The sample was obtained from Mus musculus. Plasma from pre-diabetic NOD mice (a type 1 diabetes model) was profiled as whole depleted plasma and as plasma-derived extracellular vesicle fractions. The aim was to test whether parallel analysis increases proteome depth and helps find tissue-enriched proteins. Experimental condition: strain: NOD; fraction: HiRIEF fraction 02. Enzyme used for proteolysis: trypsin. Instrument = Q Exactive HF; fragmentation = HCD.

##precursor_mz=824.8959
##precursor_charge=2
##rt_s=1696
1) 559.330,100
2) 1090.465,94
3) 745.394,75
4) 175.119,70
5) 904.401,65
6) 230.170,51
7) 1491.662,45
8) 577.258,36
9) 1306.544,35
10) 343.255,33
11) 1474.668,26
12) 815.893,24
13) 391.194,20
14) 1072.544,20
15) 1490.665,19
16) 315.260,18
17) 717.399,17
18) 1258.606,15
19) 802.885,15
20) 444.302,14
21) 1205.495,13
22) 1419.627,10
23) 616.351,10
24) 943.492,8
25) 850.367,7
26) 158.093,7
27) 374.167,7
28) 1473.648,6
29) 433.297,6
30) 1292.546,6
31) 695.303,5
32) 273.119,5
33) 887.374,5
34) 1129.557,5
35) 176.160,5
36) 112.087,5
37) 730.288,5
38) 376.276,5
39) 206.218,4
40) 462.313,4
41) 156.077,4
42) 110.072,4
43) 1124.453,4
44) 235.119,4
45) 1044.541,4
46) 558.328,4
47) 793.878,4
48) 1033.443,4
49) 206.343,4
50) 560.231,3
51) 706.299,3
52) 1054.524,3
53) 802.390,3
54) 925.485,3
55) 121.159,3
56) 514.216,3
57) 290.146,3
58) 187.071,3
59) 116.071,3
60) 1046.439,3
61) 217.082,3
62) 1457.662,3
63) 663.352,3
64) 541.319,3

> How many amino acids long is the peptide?
The peptide has 13 residues.

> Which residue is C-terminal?
It is arginine (R).

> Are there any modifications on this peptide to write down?
Yes, the peptide carries a TMT 6/10/11-plex tag on the N-terminus.

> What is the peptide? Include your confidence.
1. (tmt)-LTDGEPTEGETDR, 99%

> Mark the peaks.
m/z 175.12: y1
m/z 290.15: y2
m/z 391.19: y3
m/z 577.26: y5
m/z 706.30: y6
m/z 904.40: y8
m/z 1033.44: y9
m/z 1090.47: y10
m/z 1205.50: y11
m/z 1306.54: y12
m/z 343.26: b1
m/z 444.30: b2
m/z 559.33: b3
m/z 616.35: b4
m/z 745.39: b5
m/z 943.49: b7
m/z 1072.54: b8
m/z 1129.56: b9
m/z 1258.61: b10
m/z 1474.67: b12
m/z 158.09: y1-NH3
m/z 273.12: y2-NH3
m/z 374.17: y3-NH3
m/z 560.23: y5-NH3
m/z 887.37: y8-NH3
m/z 541.32: b3-H2O
m/z 925.49: b7-H2O
m/z 1054.52: b8-H2O
m/z 315.26: a1
m/z 717.40: a5
m/z 1044.54: a8
m/z 815.89: precursor-H2O++
m/z 187.07: int GE
m/z 217.08: int TD
m/z 514.22: int PTEGE
m/z 112.09: imm(R-NH3)
m/z 230.17: tag ion

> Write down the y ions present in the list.
y1, y2, y3, y5, y6, y8, y9, y10, y11 and y12.